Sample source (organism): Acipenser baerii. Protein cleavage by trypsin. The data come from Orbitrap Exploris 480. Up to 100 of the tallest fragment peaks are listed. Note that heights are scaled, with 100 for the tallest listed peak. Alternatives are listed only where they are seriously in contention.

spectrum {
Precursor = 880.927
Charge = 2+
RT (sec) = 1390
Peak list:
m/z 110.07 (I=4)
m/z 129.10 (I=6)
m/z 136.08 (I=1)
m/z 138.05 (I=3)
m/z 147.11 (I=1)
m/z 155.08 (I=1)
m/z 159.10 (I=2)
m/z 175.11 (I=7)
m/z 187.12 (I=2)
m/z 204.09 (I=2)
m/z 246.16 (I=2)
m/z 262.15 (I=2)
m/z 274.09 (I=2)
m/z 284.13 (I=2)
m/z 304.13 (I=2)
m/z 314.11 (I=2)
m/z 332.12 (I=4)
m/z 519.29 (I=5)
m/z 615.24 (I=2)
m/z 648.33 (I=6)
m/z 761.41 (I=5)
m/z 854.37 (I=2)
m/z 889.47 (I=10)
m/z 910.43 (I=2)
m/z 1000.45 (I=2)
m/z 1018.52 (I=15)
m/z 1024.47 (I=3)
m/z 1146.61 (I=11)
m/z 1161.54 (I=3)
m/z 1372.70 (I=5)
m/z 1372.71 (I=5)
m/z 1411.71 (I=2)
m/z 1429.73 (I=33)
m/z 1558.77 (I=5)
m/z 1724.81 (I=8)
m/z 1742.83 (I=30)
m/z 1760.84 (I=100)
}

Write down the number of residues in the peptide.
Its length is 15 residues.

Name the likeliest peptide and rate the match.
W[+15.9949]EGPEKEQIESAVSR
Certainty: highly likely

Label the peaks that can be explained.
{"1760.84": "precursor", "1429.73": "y13", "1018.52": "y9", "1146.61": "y10", "889.47": "y8", "648.33": "y6", "1372.71": "y12", "761.41": "y7", "519.29": "y5", "1558.77": "y14", "332.12": "b2", "304.13": "a2", "1411.71": "y13-18", "854.37": "b7-18", "262.15": "y2", "615.24": "b5", "314.11": "b2-18"}

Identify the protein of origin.
Transferrin-like domain-containing protein (EOD39_7237, A0A662YXR3, Acipenser ruthenus), residues 154 to 168 (shared; other genes: 7).